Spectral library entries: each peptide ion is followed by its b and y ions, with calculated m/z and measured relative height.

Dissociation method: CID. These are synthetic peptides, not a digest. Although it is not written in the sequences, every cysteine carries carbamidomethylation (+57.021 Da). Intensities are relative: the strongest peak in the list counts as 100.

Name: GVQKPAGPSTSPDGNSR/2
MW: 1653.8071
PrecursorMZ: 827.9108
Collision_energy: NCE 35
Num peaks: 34
262.151 1 y2
285.156 5 b3
376.194 3 y3
413.251 1 b4
433.215 24 y4
462.251 1 b10++
509.233 1 y10++
510.303 2 b5
537.744 1 y11++
548.242 1 y5
554.293 1 b12++
573.263 1 y12++
581.341 4 b6
621.789 7 y13++
638.362 2 b7
645.295 7 y6
685.837 17 y14++
732.327 9 y7
749.866 7 y15++
799.400 2 y16++
833.375 1 y8
920.407 2 y9
923.495 2 b10
1010.527 4 b11
1017.460 13 y10
1074.481 12 y11
1107.579 1 b12
1145.518 4 y12
1222.606 21 b13
1242.571 100 y13
1279.628 6 b14
1370.666 2 y14
1393.671 1 b15
1480.703 3 b16

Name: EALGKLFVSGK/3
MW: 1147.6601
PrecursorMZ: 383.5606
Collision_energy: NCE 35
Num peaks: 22
146.087 1 y3++
147.113 1 y1
195.621 12 y4++
201.087 1 b2
204.134 3 y2
250.147 1 b5++
269.155 12 y5++
291.166 28 y3
314.171 1 b3
325.697 4 y6++
371.193 35 b4
390.235 48 y4
418.255 100 y8++
429.758 1 b8++
474.797 10 y9++
499.287 1 b5
510.316 1 y10++
537.303 13 y5
612.372 1 b6
650.387 1 y6
759.440 1 b7
778.482 1 y7

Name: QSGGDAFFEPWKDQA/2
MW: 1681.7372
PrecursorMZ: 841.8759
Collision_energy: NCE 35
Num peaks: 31
273.119 1 b3
330.141 1 b4
333.140 8 y3
437.209 1 y7++
445.168 4 b5
461.235 10 y4
516.205 2 b6
584.277 1 y9++
647.315 13 y5
663.273 5 b7
677.309 2 y11++
733.323 7 b13++
734.331 8 y13++
744.367 100 y6
777.847 4 y14++
797.352 51 b14++
810.342 17 b8
873.410 21 y7
939.384 22 b9
1020.479 25 y8
1036.437 1 b10
1167.547 15 y9
1222.516 6 b11
1238.584 14 y10
1350.611 9 b12
1353.611 1 y11
1410.632 2 y12
1465.638 7 b13
1467.654 5 y13
1554.686 1 y14
1593.697 1 b14

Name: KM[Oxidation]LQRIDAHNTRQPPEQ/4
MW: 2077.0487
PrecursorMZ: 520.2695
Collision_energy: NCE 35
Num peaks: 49
147.076 7 y1
195.114 3 b3++
225.132 1 b5+++
259.144 5 b4++
262.827 1 b6+++
276.119 5 y2
276.138 5 b2
301.169 1 b7+++
337.194 3 b5++
369.516 1 y9+++
370.534 10 b9+++
373.172 24 y3
377.696 1 y6++
389.222 1 b3
393.195 1 y10+++
408.549 35 b10+++
428.220 8 y7++
431.537 1 y11+++
442.231 41 b11+++
451.250 89 b7++
469.232 1 y12+++
470.225 61 y4
485.241 16 y8++
486.768 5 b8++
494.265 100 b12+++
521.266 1 y13+++
555.298 64 b9++
563.952 35 y14+++
589.289 52 y10++
598.283 9 y5
601.647 94 y15+++
601.653 94 b15+++
612.319 7 b10++
650.659 88 y16+++
662.843 4 b11++
703.345 2 y12++
740.894 15 b12++
754.384 13 y6
781.395 1 y13++
786.465 1 b6
804.923 26 b13++
845.424 1 y14++
853.449 1 b14++
855.432 7 y7
901.492 14 b7
969.475 3 y8
972.530 2 b8
975.484 1 y16++
1109.588 1 b9